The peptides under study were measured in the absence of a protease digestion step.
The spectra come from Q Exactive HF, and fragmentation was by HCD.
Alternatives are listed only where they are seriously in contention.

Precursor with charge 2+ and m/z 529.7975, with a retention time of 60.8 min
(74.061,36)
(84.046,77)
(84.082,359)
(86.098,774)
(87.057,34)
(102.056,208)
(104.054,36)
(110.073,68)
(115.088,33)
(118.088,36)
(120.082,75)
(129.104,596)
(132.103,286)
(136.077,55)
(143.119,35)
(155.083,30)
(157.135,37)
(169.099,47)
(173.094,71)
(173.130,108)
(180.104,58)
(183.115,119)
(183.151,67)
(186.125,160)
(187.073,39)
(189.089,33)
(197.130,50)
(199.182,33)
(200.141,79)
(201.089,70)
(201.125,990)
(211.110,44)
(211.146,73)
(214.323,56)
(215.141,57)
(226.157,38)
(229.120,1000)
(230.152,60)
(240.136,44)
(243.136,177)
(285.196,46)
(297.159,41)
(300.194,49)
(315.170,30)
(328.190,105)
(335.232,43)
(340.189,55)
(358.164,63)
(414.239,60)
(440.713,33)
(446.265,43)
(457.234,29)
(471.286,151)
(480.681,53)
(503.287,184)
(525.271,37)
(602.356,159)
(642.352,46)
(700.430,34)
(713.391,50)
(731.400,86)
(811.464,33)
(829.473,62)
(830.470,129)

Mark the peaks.
132.103 y1, 446.265 y4, 503.287 y5, 602.356 y6, 731.400 y7, 830.470 y8, 229.120 b2, 328.190 b3, 457.234 b4, 713.391 y7-H2O, 211.110 b2-H2O, 201.125 a2, 300.194 a3, 186.125 internal GK, 187.073 internal EG, 285.196 internal VGK, 297.159 internal GKE-H2O, 315.170 internal GKE, 358.164 internal EVE, 414.239 internal EVGK, 84.046 imm(E-H2O), 84.082 imm(K-NH3), 86.098 imm(L/I), 102.056 imm(E)

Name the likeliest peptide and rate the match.
  VEVEVGKEGL [99%]

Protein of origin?
Metal transporter CNNM1 (CNNM1, Q9NRU3), residues 679 to 688.

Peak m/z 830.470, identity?
What appears at m/z 830.470 is y8, namely the last 8 residues (VEVGKEGL), charge 1+.

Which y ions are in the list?
y1, y4, y5, y6, y7 and y8.